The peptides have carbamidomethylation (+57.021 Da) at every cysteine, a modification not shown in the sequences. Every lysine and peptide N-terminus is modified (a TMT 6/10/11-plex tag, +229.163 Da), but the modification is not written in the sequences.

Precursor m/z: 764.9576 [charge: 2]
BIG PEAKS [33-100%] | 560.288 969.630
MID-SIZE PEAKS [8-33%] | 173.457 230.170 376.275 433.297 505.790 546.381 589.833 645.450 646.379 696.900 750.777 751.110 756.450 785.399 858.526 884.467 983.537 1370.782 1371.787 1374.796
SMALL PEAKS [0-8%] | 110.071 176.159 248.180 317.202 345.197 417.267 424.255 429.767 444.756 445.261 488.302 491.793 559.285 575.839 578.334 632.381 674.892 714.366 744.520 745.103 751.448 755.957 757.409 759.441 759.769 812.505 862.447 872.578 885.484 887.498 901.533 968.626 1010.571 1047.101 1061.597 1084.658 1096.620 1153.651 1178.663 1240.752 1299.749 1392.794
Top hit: SQDPGAVVLGK (confidence 99%)
PTMs: only the fixed ones | Molecular formula: C62[13C]8H119N15[15N]2O20 | Calculated monoisotopic mass: 1527.9026 Da | Protein: Phospholipid-transporting ATPase IA (ATP8A1, Q9Y2Q0) | Residues: 1091-1101 | Observed mass: 1527.901 Da | Residues the ladder does not order: none
Matched peaks: 376.275 [y1 +K], 433.297 [y2 +G], 546.381 [y3 +L], 645.450 [y4 +V], 744.520 [y5 +V], 872.578 [y7 +GA], 969.630 [y8 +P], 1084.658 [y9 +D], 317.202 [b1 +S], 445.261 [b2 +Q], 560.288 [b3 +D], 714.366 [b5 +PG], 785.399 [b6 +A], 884.467 [b7 +V], 983.537 [b8 +V], 1096.620 [b9 +L], 1153.651 [b10 +G], 417.267 [a2], 757.409 [a6], 755.957 [prec-18^2], 756.450 [prec-17^2], 424.255 [internal PGAVV], 230.170 [cleaved tag]

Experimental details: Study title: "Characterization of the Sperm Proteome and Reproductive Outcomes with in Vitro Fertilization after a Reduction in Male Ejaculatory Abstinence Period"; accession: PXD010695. Source organism: Homo sapiens. Recorded for this sample: material: sperm from semen; clinical group: normal. The proteins were cleaved with trypsin. MS instrument: Orbitrap Fusion | fragmentation: HCD.